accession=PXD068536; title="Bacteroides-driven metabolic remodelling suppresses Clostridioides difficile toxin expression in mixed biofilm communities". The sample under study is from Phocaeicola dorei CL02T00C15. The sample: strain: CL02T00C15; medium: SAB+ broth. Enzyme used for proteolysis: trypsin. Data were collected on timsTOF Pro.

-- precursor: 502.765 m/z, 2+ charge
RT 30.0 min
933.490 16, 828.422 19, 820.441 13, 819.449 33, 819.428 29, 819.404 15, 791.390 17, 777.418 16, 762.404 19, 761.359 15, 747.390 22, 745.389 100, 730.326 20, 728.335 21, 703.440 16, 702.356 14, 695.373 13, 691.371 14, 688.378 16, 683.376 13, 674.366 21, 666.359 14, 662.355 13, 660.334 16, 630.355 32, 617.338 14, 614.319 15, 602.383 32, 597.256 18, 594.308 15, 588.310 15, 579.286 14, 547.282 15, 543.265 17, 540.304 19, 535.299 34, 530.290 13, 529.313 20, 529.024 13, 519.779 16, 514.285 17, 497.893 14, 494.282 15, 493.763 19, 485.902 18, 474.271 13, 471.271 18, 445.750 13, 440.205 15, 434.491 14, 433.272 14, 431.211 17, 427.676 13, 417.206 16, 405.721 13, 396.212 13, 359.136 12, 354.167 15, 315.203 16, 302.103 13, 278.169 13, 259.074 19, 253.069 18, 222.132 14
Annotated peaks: 602.383 = y6, 703.440 = y7 +T, 933.490 = y9 +DD, 302.103 = b3 +ADD, 493.763 = precursor-H2O²⁺
Rank 1: ADDTLSIAAK [90%]
Modified residues: none | Molecular formula: C42H73N11O17 | Theoretical neutral mass: 1003.5186 Da | Bonds covered: 3 of 9 | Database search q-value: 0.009 | Protein: Cell division protein FtsZ (ftsZ, A0A5C6KBJ6) | Protein positions: 188-197 | Taxon: Phocaeicola dorei | Precursor neutral mass: 1003.515 Da | Residues whose order the peaks leave open: L5-K10